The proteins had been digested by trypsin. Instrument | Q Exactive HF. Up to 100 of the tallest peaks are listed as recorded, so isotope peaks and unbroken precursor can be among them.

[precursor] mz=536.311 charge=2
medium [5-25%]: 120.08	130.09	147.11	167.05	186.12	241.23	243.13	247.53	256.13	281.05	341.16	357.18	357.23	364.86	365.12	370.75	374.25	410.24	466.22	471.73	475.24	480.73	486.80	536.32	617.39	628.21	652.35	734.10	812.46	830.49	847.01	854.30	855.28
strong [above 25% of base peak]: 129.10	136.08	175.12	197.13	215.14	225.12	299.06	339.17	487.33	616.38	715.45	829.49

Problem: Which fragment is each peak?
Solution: 175.12: y1; 374.25: y3; 487.33: y4; 616.38: y5; 715.45: y6; 829.49: y7; 243.13: b2; 357.18: b3; 357.23: y3-NH3; 812.46: y7-NH3; 225.12: b2-H2O; 339.17: b3-H2O; 215.14: a2; 617.39: y5 13C; 830.49: y7 13C

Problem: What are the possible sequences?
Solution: EINVEIAKR
Confidence in the match: 99%
Lower-ranked matches: none

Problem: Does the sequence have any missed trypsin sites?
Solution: 1, C-terminal to K8.

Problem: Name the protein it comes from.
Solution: Transformer-2 protein homolog beta, putative (PF3D7_1002400.1, Q8IK12), residues 90 to 98 (other genes whose proteins hold it: 1).

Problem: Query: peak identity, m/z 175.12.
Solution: m/z 175.12: y1, the last residue (R), charge 1+.